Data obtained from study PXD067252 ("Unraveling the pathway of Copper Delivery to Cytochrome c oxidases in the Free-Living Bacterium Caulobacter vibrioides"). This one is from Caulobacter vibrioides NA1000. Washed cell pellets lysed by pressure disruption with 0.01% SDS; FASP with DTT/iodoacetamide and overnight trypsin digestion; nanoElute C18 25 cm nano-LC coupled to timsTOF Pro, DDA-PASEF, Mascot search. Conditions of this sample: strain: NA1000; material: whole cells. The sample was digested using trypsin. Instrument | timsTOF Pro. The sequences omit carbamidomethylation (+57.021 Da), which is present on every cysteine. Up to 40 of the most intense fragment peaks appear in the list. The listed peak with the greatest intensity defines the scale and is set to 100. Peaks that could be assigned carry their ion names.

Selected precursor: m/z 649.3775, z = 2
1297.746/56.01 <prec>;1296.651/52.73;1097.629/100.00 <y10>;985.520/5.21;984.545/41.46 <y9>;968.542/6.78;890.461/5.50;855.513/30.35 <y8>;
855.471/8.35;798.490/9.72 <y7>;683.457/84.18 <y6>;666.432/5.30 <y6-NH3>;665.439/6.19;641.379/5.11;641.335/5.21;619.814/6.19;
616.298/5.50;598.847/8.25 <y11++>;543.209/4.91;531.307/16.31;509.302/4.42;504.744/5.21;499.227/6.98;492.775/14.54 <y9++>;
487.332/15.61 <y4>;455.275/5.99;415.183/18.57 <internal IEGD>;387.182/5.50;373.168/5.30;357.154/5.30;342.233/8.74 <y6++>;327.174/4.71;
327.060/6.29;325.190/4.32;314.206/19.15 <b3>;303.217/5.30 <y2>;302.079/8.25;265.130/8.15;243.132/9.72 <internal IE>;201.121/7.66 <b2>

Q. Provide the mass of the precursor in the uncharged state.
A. The m/z less the proton mass (1.00728), all multiplied by 2, is 1296.740 Da.

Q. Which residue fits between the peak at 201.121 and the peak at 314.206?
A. The interval measures 113.085 and matches leucine or isoleucine (L/I), residue mass 113.084.

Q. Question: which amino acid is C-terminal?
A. Arginine, i.e. R.

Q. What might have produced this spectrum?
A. {"TVIEGDPVALKR": "99%"}

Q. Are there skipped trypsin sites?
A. Yes; the enzyme missed 1, after K11.

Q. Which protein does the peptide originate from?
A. histidine kinase (CCNA_01239, A0A0H3C621), residues 364 to 375.